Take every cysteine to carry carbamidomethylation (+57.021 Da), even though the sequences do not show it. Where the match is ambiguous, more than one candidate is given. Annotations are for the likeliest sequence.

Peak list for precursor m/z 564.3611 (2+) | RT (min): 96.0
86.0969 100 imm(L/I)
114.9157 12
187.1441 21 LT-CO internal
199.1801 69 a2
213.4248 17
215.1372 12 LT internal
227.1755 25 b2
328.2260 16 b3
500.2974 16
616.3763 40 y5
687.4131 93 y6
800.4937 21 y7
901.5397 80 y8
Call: ILTIASIIQR
Reliability: 0.90
Elemental formula: C51H94N14O14 | Backbone bonds with an ion: 4 of 9 | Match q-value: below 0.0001 | From protein: Endolytic transglycosylase MltG (mltG, A0ACD4BB61) | Neutral mass: 1126.708 Da

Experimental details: Biological source: Microbacterium sp. Sample details: strain: Viu2A. Digest: trypsin. Measurements were performed with Q Exactive HF as the instrument.